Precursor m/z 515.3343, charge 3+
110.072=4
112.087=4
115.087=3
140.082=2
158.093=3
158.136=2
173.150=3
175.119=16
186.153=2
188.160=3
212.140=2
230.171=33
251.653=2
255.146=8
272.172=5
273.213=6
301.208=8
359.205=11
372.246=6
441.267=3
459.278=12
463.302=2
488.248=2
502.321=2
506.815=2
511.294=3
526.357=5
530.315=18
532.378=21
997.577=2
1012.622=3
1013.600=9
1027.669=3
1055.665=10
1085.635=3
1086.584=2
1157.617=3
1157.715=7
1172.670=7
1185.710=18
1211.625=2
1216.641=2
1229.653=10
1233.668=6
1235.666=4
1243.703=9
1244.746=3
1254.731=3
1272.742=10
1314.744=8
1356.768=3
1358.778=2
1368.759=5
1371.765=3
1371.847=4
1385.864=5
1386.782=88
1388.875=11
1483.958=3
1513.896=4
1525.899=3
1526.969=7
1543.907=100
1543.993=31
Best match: (tmt)-VK(tmt)NPDK(tmt)R - 0.45
Precursor neutral mass: 1542.981 Da
Marked peaks:
mz,ion
112.087,imm R-17
158.093,y1-17
175.119,y1
230.171,intact tag
506.815,b5^2+
532.378,y2
1012.622,b5
1543.993,prec

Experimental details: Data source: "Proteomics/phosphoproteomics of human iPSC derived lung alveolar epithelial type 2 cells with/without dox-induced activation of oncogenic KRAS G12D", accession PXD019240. Sample species: Homo sapiens. Digestion: trypsin. Recorded on Q Exactive HF-X. The peak lists were processed by MaxQuant, which moves fragments of known charge to their 1+ m/z.